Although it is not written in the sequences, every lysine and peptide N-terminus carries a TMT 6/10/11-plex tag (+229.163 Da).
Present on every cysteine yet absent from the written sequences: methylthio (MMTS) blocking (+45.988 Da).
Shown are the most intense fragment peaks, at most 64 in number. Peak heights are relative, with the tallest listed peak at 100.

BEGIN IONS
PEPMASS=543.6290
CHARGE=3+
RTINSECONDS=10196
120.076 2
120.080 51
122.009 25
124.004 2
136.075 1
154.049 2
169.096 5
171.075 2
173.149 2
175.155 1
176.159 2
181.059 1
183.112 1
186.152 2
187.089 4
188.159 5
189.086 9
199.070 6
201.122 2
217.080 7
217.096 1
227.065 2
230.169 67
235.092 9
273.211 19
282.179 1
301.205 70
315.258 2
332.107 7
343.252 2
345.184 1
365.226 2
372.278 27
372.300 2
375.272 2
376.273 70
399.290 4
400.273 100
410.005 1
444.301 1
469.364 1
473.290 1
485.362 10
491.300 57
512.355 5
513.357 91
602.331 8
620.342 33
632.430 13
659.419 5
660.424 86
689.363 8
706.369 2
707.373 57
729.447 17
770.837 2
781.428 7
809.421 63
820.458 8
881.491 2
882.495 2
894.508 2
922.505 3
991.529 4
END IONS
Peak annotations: 376.273 y_1 | 491.300 y_2 | 620.342 y_3 | 707.373 y_4 | 820.458 y_5 | 301.205 b_1 | 400.273 b_2 | 513.357 b_3 | 660.424 b_4 | 809.421 b_5 | 922.505 b_6 | 473.290 y_2-H2O | 602.331 y_3-H2O | 689.363 y_4-H2O | 345.184 y_4-H2O++ | 991.529 b_7-H2O | 273.211 a_1 | 372.278 a_2 | 485.362 a_3 | 632.430 a_4 | 781.428 a_5 | 894.508 a_6 | 183.112 int LS-H2O | 189.086 int SE-CO | 199.070 int SE-H2O | 201.122 int LS | 217.080 int SE | 332.107 int SED | 120.080 Imm-F | 230.169 whole tag
Peptide: AVLFCLSEDK
Certainty: near certain
Next best: n/a
PTMs: only the fixed ones; Chemical formula: C67[13C]8H123N13[15N]2O20S2; Calculated monoisotopic mass: 1627.8719 Da; Precursor error: -4.1 ppm; Matched intensity: 88%; Bonds covered: 9 of 9

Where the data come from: The study covers Mus musculus and Rattus norvegicus. The peptides come from proteins digested with trypsin. Measured on Q Exactive HF.